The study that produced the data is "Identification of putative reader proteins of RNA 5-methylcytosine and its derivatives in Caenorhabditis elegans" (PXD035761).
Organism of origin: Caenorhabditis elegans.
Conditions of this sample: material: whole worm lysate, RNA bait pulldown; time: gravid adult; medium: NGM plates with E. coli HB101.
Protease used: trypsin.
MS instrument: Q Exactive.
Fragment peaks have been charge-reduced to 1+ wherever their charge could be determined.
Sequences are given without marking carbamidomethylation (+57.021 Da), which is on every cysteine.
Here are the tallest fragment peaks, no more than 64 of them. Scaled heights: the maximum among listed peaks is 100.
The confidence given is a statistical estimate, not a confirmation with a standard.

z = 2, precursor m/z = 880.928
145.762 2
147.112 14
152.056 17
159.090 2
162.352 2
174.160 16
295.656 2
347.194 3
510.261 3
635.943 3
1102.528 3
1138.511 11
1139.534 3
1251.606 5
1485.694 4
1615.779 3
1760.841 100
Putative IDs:
1. RFGFEEGSVELYAEK (confidence 0.90)
PTMs: none
Chemical formula: C80H117N19O26
Calculated mass: 1759.8417 Da
Share of listed intensity explained: 72%
Backbone bonds with an ion: 5 of 14
Neutral mass: 1759.841 Da
Fragment annotation: 147.112 is y1, 347.194 is y3, 510.261 is y4, 1138.511 is b10, 1251.606 is b11, 1485.694 is b13, 1760.841 is parent